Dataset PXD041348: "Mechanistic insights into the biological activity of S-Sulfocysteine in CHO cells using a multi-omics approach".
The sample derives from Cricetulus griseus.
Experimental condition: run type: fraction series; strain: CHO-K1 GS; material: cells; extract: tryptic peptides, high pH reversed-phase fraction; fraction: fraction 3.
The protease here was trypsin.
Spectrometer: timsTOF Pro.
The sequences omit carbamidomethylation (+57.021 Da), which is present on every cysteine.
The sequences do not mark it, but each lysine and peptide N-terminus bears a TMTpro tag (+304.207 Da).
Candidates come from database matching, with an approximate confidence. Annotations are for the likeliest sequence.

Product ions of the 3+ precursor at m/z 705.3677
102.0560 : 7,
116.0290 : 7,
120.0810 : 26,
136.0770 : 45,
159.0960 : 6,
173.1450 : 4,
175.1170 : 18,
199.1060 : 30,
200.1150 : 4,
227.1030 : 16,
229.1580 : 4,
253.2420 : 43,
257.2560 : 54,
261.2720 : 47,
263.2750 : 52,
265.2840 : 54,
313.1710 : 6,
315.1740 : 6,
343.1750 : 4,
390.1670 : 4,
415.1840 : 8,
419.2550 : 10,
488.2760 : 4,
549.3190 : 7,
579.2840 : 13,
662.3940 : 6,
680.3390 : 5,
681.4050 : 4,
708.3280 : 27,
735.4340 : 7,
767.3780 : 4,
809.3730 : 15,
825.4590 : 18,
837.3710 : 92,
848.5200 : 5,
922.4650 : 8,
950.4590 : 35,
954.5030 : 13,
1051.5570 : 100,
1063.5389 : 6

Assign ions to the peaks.
* 175.1170 = y1 +R
* 549.3190 = y4 +NFI
* 662.3940 = y5 +L
* 825.4590 = y6 +Y
* 954.5030 = y7 +E
* 1051.5570 = y8 +P
* 419.2550 = b1 +N
* 579.2840 = b2 +C
* 708.3280 = b3 +E
* 837.3710 = b4 +E
* 950.4590 = b5 +L
* 1063.5389 = b6 +I
* 680.3390 = a3
* 809.3730 = a4
* 922.4650 = a5
* 199.1060 = internal PE-CO
* 227.1030 = internal PE
* 390.1670 = internal PEY
* 102.0560 = imm E
* 120.0810 = imm F
* 136.0770 = imm Y

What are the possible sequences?
NCEELIPEYLNFIR (99%)

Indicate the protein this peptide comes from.
Heat shock protein 90, alpha (cytosolic), class A member 1 (A0A8C2QHX8), residues 374 to 387 (not unique: other genes encoding it, 4).